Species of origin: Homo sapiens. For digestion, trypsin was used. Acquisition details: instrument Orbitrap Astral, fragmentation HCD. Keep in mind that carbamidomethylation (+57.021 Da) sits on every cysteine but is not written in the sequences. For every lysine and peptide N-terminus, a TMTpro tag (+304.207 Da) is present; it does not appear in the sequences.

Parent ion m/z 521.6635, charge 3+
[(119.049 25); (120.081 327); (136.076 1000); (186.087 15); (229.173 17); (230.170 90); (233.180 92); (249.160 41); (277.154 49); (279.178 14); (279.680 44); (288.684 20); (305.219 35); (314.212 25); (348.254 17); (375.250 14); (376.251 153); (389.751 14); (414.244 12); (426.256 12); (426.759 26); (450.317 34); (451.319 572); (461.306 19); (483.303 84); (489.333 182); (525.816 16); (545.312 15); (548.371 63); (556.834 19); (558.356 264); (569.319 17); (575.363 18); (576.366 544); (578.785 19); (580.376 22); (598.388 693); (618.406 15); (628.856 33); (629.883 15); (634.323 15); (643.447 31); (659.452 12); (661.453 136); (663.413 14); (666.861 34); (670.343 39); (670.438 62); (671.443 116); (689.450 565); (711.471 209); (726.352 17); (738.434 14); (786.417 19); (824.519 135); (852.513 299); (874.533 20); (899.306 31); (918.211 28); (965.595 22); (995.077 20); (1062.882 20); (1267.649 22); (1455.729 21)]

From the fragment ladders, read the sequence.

In neutral form, the 3+ precursor at m/z 521.6635 has a mass of 1561.969 Da.

Start at 19.018 (water plus a proton) and follow the y series from the C-terminus:
y1 451.319: +432.301 = K(+304.21)
y2 598.388: +147.069 = F
y3 711.471: +113.083 = L/I
y4 874.533: +163.062 = Y
The whole peptide (MH+) lies 688.44 above the last y ion, matching a stretch that the mass alone does not identify

b series, reading in from the N-terminus, initial value a proton (1.007):
b1 376.251: +375.244 = A with the terminal +304.21
b2 489.333: +113.082 = L/I
b3 576.366: +87.033 = S
b4 689.450: +113.084 = L/I
b5 852.513: +163.063 = Y
b6 965.595: +113.082 = L/I
Subtracting water and the last b ion from MH+: 579.37 = perhaps F + K(+304.21) (order unknown)

Answer: the peptide is ALSLYLFK, with calculated mass 1561.973 Da. Telling L from I takes more than these masses.

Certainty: secure
Identified fragments:
120.081	imm F
136.076	imm Y
249.160	int LY-CO
277.154	int LY
348.254	a1
376.251	b1
451.319	y1
489.333	b2
548.371	a3
558.356	b3-H2O
576.366	b3
580.376	y2-H2O
598.388	y2
661.453	a4
671.443	b4-H2O
689.450	b4
711.471	y3
824.519	a5
852.513	b5
874.533	y4
965.595	b6